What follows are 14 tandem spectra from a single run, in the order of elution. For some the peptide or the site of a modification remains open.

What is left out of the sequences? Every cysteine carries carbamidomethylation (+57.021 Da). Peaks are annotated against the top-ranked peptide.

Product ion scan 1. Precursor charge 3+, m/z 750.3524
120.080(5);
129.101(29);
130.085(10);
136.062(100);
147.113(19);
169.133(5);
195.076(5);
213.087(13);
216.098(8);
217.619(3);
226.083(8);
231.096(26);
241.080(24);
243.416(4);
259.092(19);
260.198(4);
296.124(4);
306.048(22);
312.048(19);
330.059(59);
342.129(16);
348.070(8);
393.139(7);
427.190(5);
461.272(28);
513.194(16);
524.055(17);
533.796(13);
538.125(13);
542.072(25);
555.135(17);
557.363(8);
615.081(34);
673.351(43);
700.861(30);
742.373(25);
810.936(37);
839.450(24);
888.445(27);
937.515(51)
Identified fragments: {"147.11": "y(1)", "260.20": "y(2)", "461.27": "y(4)", "673.35": "y(6)", "888.45": "y(16)++", "259.09": "b(2)", "129.10": "y(1)-H2O", "130.09": "y(1)-NH3", "742.37": "y(7)-H3PO4", "533.80": "y(10)-H3PO4++", "810.94": "y(15)-H3PO4++", "839.45": "y(16)-H3PO4++", "241.08": "b(2)-H2O", "342.13": "b(3)-H2O", "513.19": "b(5)-H2O", "231.10": "a(2)", "427.19": "int PSNQ"}
Match: EETNGPSNQKPVKS[+79.9663]PDNSIK [good]
Mods: phosphorylation on S14; Calculated mass: 2248.0373 Da; Protein: REST corepressor 1 (RCOR1, Q9UKL0)

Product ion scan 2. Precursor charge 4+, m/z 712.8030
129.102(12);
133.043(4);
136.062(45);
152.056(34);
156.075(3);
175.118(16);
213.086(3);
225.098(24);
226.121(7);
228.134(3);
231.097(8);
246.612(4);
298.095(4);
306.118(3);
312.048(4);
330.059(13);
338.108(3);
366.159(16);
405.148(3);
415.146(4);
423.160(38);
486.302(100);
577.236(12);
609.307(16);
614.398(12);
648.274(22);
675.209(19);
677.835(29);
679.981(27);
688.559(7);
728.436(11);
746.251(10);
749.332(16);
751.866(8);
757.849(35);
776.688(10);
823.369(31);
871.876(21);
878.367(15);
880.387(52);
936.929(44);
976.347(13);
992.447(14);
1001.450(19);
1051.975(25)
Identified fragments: {"175.12": "y(1)", "486.30": "y(4)", "614.40": "y(5)", "728.44": "y(6)", "609.31": "y(10)++", "677.84": "y(11)++", "757.85": "y(12)++", "823.37": "y(13)++", "880.39": "y(14)++", "936.93": "y(15)++", "1001.45": "y(16)++", "1051.98": "y(17)++", "776.69": "y(20)+++", "225.10": "b(2)", "675.21": "b(6)", "338.11": "b(6)++", "746.25": "b(7)", "976.35": "b(9)", "871.88": "y(14)-NH3++", "992.45": "y(16)-H2O++", "423.16": "b(4)-H3PO4", "577.24": "b(6)-H3PO4", "648.27": "b(7)-H3PO4", "415.15": "b(8)-H2O++", "878.37": "b(9)-H3PO4", "213.09": "int TE-H2O", "228.13": "int LN", "231.10": "int TE", "298.10": "int CH", "133.04": "immonium C(cam)"}
Match: HSES[+79.9663]PGATELNMCHSNCQNKPTLR [good]
Mods: phosphorylation on S4; Calculated mass: 2847.1888 Da; Protein: Mis18-binding protein 1 (MIS18BP1, Q6P0N0)

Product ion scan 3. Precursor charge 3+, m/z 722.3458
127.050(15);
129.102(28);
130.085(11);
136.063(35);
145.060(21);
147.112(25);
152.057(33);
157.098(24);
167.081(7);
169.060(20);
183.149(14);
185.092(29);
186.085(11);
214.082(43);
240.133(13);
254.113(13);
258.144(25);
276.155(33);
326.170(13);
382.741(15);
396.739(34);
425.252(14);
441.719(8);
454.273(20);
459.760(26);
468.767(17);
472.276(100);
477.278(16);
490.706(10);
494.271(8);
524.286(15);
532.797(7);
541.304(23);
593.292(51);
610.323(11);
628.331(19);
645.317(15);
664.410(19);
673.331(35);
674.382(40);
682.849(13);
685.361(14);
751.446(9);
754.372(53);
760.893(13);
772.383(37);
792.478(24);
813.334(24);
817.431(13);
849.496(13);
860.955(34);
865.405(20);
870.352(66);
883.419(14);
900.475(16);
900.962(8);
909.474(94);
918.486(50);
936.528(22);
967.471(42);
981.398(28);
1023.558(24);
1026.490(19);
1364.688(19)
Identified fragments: {"147.11": "y(1)", "276.16": "y(2)", "472.28": "y(4)", "813.33": "y(7)", "870.35": "y(8)", "967.47": "y(18)++", "645.32": "y(18)+++", "145.06": "b(2)", "685.36": "b(7)", "1023.56": "b(10)", "129.10": "y(1)-H2O", "130.09": "y(1)-NH3", "258.14": "y(2)-H2O", "628.33": "y(6)-H3PO4", "772.38": "y(8)-H3PO4", "981.40": "y(9)-NH3", "490.71": "y(9)-H2O++", "918.49": "y(18)-H3PO4++", "127.05": "b(2)-H2O", "214.08": "b(3)-H2O", "326.17": "int PVE", "664.41": "int PSIRPI"}
Match: GSSPSIRPIQGSQGSSS[+79.9663]PVEK [good]; alternatively GSSPSIRPIQGSQGSS[+79.9663]SPVEK [speculative]
Positional isomers that this scan does not fully resolve.
Mods: phosphorylation on S17; Calculated mass: 2164.0161 Da; Protein: Ubiquitin carboxyl-terminal hydrolase BAP1 (BAP1, Q92560)

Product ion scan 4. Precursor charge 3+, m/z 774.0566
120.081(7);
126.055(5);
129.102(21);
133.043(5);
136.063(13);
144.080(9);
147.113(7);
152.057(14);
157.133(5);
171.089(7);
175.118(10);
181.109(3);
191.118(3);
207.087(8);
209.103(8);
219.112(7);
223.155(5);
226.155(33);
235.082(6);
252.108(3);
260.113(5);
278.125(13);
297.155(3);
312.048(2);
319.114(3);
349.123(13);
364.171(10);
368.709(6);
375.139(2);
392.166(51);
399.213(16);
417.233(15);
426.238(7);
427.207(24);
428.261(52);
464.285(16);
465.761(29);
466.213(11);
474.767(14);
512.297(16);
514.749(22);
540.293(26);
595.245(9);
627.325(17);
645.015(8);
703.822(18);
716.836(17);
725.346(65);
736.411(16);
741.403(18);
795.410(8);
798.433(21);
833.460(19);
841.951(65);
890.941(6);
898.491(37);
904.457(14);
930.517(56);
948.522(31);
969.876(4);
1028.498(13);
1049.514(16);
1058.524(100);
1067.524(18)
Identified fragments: {"175.12": "y(1)", "428.26": "y(4)", "1028.50": "y(10)", "514.75": "y(10)++", "890.94": "y(18)++", "219.11": "b(2)", "427.21": "b(4)", "540.29": "b(5)", "627.33": "b(6)", "795.41": "b(8)", "1067.52": "b(11)", "736.41": "y(8)-H3PO4", "368.71": "y(8)-H3PO4++", "833.46": "y(9)-H3PO4", "417.23": "y(9)-H3PO4++", "930.52": "y(10)-H3PO4", "465.76": "y(10)-H3PO4++", "798.43": "y(17)-H3PO4++", "841.95": "y(18)-H3PO4++", "898.49": "y(19)-H3PO4++", "1049.51": "b(11)-H2O", "191.12": "a(2)", "399.21": "a(4)", "512.30": "a(5)", "741.40": "p-H3PO4+++", "181.11": "int AH-CO", "209.10": "int AH", "226.16": "int PK", "297.16": "int PAQ", "120.08": "immonium F"}
Match: FAAHISPAQGSPKPPPAAS[+79.9663]PGVR [firm]
Mods: phosphorylation on S19; Calculated mass: 2319.1525 Da; Protein: Transcription factor EB (TFEB, P19484)

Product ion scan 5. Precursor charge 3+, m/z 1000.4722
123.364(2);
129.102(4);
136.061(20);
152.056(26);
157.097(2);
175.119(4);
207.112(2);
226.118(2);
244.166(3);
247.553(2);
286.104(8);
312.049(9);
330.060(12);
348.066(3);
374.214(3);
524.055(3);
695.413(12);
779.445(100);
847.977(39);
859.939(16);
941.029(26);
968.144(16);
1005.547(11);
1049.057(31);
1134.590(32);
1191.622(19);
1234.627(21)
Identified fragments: {"175.12": "y(1)", "695.41": "y(6)", "779.45": "y(14)++", "847.98": "y(15)++", "941.03": "y(17)++", "1005.55": "y(18)++", "1049.06": "y(19)++", "1134.59": "y(21)++", "1191.62": "y(22)++", "286.10": "b(3)-H3PO4", "226.12": "int PQ"}
Match: S[+79.9663]ESFSNGNSESVHPALQRPAEPQVPVR [tentative]; alternatively SES[+79.9663]FSNGNSESVHPALQRPAEPQVPVR [speculative]; alternatively SESFS[+79.9663]NGNSESVHPALQRPAEPQVPVR [speculative]
Positional isomers that this scan does not fully resolve.
Protein: Mitogen-activated protein kinase kinase kinase kinase 4 (MAP4K4, O95819)

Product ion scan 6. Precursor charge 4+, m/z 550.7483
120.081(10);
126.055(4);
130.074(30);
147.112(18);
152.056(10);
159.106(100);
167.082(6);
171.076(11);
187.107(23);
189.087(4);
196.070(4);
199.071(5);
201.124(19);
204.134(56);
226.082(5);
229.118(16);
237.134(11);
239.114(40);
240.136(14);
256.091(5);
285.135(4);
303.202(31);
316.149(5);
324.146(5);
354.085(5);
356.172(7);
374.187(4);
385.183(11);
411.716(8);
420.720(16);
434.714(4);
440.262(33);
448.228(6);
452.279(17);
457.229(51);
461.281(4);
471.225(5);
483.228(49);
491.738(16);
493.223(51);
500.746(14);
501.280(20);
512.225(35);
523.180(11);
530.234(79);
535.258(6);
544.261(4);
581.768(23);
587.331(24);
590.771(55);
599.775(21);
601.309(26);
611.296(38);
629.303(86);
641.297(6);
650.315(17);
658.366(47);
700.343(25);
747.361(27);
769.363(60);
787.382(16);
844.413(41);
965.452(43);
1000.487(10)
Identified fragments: {"147.11": "y(1)", "204.13": "y(2)", "303.20": "y(3)", "440.26": "y(4)", "587.33": "y(5)", "658.37": "y(6)", "239.11": "b(2)", "530.23": "b(5)", "629.30": "b(6)", "700.34": "b(7)", "187.11": "y(2)-NH3", "457.23": "y(9)-H3PO4++", "1000.49": "y(10)-H3PO4", "500.75": "y(10)-H3PO4++", "544.26": "y(11)-H3PO4++", "512.23": "b(5)-H2O", "611.30": "b(6)-H2O", "769.36": "b(8)-H2O", "385.18": "b(8)-H2O++", "434.71": "b(9)-H2O++", "601.31": "a(6)", "201.12": "int VE-CO", "229.12": "int VE", "237.13": "int HV", "285.14": "int FH", "316.15": "int SVE", "356.17": "int AFH", "120.08": "immonium F"}
Match: HTFSGVASVESSS[+79.9663]GEAFHVGK [good]; alternatively HTFSGVASVESS[+79.9663]SGEAFHVGK [speculative]
Positional isomers that this scan does not fully resolve.
Mods: phosphorylation on S13; Calculated mass: 2198.9634 Da; Protein: Alpha-2-HS-glycoprotein (AHSG, P12763)

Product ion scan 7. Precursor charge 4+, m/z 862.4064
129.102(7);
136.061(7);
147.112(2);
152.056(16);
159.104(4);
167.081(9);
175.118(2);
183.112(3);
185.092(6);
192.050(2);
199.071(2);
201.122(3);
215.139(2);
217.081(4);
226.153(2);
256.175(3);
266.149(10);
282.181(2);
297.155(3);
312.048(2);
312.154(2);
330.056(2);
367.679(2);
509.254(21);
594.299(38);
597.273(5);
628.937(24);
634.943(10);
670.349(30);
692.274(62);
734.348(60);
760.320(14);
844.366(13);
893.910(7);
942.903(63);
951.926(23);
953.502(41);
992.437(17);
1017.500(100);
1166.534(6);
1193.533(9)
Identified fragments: {"147.11": "y(1)", "734.35": "y(7)", "367.68": "y(7)++", "1017.50": "y(10)", "509.25": "y(10)++", "256.18": "b(2)", "692.27": "b(6)", "760.32": "b(14)++", "844.37": "b(16)++", "634.94": "b(18)+++", "129.10": "y(1)-H2O", "201.12": "y(2)-NH3", "670.35": "y(7)-CH4SO", "953.50": "y(10)-CH4SO", "594.30": "b(6)-H3PO4", "942.90": "b(18)-H2O++", "992.44": "b(19)-H2O++", "167.08": "int SP-H2O", "185.09": "int SP", "199.07": "int SE-H2O", "217.08": "int SE", "226.15": "int PK", "297.16": "int PAQ"}
Match: RVS[+79.9663]GPDPKPGSNCSPAQSVLSEVPSVPTNGM[+15.9949]AK [good]
Mods: phosphorylation on S3 and oxidation on M31; Calculated mass: 3445.6007 Da; Protein: Ubiquitin-like modifier-activating enzyme 1 (UBA1, P22314)

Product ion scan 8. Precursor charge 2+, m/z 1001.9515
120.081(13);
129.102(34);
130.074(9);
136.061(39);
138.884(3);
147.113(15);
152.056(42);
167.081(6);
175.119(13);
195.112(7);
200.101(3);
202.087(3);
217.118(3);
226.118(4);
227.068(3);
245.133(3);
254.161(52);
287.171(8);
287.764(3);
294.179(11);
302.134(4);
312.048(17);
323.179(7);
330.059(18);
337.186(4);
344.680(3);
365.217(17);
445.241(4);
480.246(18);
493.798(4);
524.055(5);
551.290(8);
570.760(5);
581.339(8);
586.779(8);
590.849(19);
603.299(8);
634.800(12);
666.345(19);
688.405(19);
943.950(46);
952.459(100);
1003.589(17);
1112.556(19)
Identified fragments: {"147.11": "y(1)", "294.18": "y(2)", "365.22": "y(3)", "480.25": "y(4)", "666.35": "y(6)", "254.16": "b(2)", "129.10": "y(1)-H2O", "323.18": "b(3)-H3PO4", "551.29": "b(5)-H3PO4", "570.76": "b(10)-H3PO4++", "302.13": "int SVD", "120.08": "immonium F"}
Match: RPS[+79.9663]LDSMENQVSVDAFK [good]; alternatively RPSLDS[+79.9663]MENQVSVDAFK [speculative]
Positional isomers that this scan does not fully resolve.
Mods: phosphorylation on S3; Calculated mass: 2001.8867 Da; Protein: Proto-oncogene tyrosine-protein kinase receptor Ret (RET, P07949)

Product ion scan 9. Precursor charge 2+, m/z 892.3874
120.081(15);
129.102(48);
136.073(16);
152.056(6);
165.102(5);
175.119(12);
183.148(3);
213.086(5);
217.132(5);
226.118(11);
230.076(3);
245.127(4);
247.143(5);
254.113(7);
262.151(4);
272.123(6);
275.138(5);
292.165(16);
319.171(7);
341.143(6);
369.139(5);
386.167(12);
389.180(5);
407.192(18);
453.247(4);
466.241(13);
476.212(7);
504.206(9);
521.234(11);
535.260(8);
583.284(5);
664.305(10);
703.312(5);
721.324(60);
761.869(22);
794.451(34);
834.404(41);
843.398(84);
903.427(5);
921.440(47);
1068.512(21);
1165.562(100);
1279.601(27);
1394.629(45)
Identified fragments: {"175.12": "y(1)", "262.15": "y(2)", "319.17": "y(3)", "466.24": "y(4)", "292.17": "b(2)", "407.19": "b(3)", "521.23": "b(4)", "245.13": "y(2)-NH3", "535.26": "y(5)-H3PO4", "664.31": "y(6)-H3PO4", "721.32": "y(7)-H3PO4", "834.40": "y(8)-H3PO4", "921.44": "y(9)-H3PO4", "1068.51": "y(10)-H3PO4", "1165.56": "y(11)-H3PO4", "583.28": "y(11)-H3PO4++", "1279.60": "y(12)-H3PO4", "1394.63": "y(13)-H3PO4", "761.87": "y(14)-H3PO4++", "275.14": "b(2)-NH3", "389.18": "b(3)-H2O", "504.21": "b(4)-NH3", "843.40": "p-H3PO4++", "230.08": "int DN", "120.08": "immonium F", "136.07": "immonium Y"}
Match: YKDNPFSLGES[+79.9663]FGSR [firm]
Mods: phosphorylation on S11; Calculated mass: 1782.7614 Da; Protein: ADP-ribosylation factor GTPase-activating protein 2 (ARFGAP2, Q8N6H7)

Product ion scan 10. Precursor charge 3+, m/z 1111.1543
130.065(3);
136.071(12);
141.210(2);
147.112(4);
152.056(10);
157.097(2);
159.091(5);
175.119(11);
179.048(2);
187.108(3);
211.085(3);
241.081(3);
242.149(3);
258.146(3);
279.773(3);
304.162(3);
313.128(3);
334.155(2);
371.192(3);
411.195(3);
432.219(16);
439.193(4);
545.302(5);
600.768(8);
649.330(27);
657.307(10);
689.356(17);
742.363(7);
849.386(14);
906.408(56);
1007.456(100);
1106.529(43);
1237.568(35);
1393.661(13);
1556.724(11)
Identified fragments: {"175.12": "y(1)", "304.16": "y(2)", "432.22": "y(3)", "545.30": "y(4)", "689.36": "y(6)", "849.39": "y(7)", "906.41": "y(8)", "1007.46": "y(9)", "1106.53": "y(10)", "1237.57": "y(11)", "187.11": "b(2)", "439.19": "b(4)", "649.33": "b(6)", "1393.66": "b(14)", "1556.72": "b(15)", "411.20": "a(4)", "242.15": "int IQ", "258.15": "int VTG", "371.19": "int IQE", "159.09": "immonium W"}
Match: SVDHPLPGSSLSTDYGS[+79.9663]WQMVTGCGSIQER [good]
Mods: phosphorylation on S17; Calculated mass: 3330.4323 Da; Protein: Phosphatidylinositol-3,5-bisphosphate 3-phosphatase MTMR14 (MTMR14, Q8NCE2)

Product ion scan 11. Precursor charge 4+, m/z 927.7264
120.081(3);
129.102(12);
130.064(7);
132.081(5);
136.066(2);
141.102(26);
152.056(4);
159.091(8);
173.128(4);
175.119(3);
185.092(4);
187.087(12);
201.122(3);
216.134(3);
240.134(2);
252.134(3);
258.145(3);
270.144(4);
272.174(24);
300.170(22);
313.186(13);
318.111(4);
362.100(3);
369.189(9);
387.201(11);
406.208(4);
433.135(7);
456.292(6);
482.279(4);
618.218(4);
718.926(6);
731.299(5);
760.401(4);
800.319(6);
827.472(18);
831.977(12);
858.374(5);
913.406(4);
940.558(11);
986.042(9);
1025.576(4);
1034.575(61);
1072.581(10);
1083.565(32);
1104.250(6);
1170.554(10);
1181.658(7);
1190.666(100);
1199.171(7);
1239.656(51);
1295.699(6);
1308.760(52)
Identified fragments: {"175.12": "y(1)", "272.17": "y(2)", "456.29": "y(4)", "827.47": "y(8)", "940.56": "y(9)", "1308.76": "y(13)", "718.93": "y(14)++", "831.98": "y(16)++", "1083.57": "y(21)++", "1239.66": "y(24)++", "300.17": "b(2)", "387.20": "b(3)", "1034.58": "y(21)-H3PO4++", "1190.67": "y(24)-H3PO4++", "369.19": "b(3)-H2O", "482.28": "b(4)-H2O", "173.13": "int SL-CO", "185.09": "int PS", "201.12": "int SL", "216.13": "int SK", "240.13": "int PAA", "258.15": "int EK", "313.19": "int PSK", "318.11": "int DMA", "362.10": "int DDM", "433.14": "int DDMA", "159.09": "immonium W"}
Match: LWSLGQDDMAIPSKPPAAS[+79.9663]PEKPSALLGNSLALPR [good]
Mods: phosphorylation on S19; Calculated mass: 3706.8794 Da; Protein: DENN domain-containing protein 1A (DENND1A, Q8TEH3)

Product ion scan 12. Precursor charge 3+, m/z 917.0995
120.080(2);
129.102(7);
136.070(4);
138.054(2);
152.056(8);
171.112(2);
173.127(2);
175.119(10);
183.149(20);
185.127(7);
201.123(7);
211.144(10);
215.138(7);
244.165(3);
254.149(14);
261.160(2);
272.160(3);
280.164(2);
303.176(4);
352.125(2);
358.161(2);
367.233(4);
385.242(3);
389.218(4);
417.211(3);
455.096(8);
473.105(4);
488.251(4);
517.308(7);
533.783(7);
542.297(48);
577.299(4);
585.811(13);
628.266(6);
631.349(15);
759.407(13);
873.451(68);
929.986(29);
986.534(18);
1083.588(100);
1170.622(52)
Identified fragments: {"175.12": "y(1)", "303.18": "y(2)", "517.31": "y(4)", "631.35": "y(5)", "759.41": "y(6)", "873.45": "y(7)", "986.53": "y(8)", "1083.59": "y(9)", "542.30": "y(9)++", "1170.62": "y(10)", "585.81": "y(10)++", "185.13": "b(2)", "352.13": "b(3)", "533.78": "y(9)-NH3++", "577.30": "y(10)-NH3++", "254.15": "b(3)-H3PO4", "417.21": "b(4)-H3PO4", "488.25": "b(5)-H3PO4", "628.27": "b(11)-H3PO4++", "173.13": "int LS-CO", "183.15": "int PI-CO", "201.12": "int LS", "211.14": "int PI", "215.14": "int TL", "358.16": "int EDL"}
Match: ALS[+79.9663]YAS[+79.9663]LDKEDLLSPINQNTLQR [firm]
Mods: phosphorylation on S3 and phosphorylation on S6; Calculated mass: 2748.2773 Da; Protein: Rapamycin-insensitive companion of mTOR (RICTOR, Q6R327)

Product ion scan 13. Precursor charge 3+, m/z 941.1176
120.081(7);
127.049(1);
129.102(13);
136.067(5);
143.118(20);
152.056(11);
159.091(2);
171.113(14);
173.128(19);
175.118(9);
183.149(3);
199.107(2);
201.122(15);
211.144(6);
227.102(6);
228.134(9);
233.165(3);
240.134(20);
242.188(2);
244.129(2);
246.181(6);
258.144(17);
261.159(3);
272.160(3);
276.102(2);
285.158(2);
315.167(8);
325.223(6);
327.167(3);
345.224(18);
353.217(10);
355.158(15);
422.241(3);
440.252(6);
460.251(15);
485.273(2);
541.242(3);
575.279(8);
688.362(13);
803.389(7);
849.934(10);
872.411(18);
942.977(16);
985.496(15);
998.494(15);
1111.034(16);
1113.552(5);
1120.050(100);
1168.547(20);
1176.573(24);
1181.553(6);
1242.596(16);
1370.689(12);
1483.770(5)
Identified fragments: {"175.12": "y(1)", "345.22": "y(3)", "460.25": "y(4)", "575.28": "y(5)", "688.36": "y(6)", "803.39": "y(7)", "171.11": "b(2)", "258.14": "b(3)", "485.27": "b(5)", "1181.55": "b(20)++", "872.41": "y(8)-H3PO4", "985.50": "y(9)-H3PO4", "1113.55": "y(10)-H3PO4", "1242.60": "y(11)-H3PO4", "1370.69": "y(12)-H3PO4", "1483.77": "y(13)-H3PO4", "849.93": "y(15)-H3PO4++", "942.98": "y(16)-H3PO4++", "1120.05": "y(19)-H3PO4++", "240.13": "b(3)-H2O", "353.22": "b(4)-H2O", "143.12": "a(2)", "173.13": "int IS-CO", "199.11": "int PE-CO", "201.12": "int IS", "227.10": "int PE", "228.13": "int LN", "242.19": "int LK", "315.17": "int SLN", "355.16": "int PEQ", "541.24": "int PEQW", "159.09": "immonium W"}
Match: GISLNPEQWSQLKEQIS[+79.9663]DIDDAVR [firm]
Mods: phosphorylation on S17; Calculated mass: 2820.3331 Da; Protein: Activated RNA polymerase II transcriptional coactivator p15 (SUB1, P53999)

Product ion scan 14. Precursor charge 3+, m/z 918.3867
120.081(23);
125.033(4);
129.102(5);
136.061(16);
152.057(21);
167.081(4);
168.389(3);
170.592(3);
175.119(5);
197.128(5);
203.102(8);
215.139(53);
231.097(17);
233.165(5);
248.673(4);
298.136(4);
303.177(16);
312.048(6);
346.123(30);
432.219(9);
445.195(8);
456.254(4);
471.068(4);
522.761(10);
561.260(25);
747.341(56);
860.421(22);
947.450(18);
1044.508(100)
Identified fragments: {"175.12": "y(1)", "303.18": "y(2)", "432.22": "y(3)", "561.26": "y(4)", "747.34": "y(5)", "860.42": "y(6)", "947.45": "y(7)", "1044.51": "y(8)", "522.76": "y(8)++", "231.10": "b(2)", "346.12": "b(3)", "445.20": "b(4)", "203.10": "a(2)", "120.08": "immonium F"}
Match: TEDVMFISDNES[+79.9663]FNPSLWEEQR [fair]; alternatively TEDVMFIS[+79.9663]DNESFNPSLWEEQR [speculative]
Positional isomers that this scan does not fully resolve.
Protein: Erbin (ERBIN, Q96RT1)

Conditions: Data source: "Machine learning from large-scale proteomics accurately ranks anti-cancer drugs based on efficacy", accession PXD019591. Organism(s): Homo sapiens. Conditions of this sample: material: cancer cell line. Protein cleavage by trypsin. Spectra were acquired on Q Exactive Plus.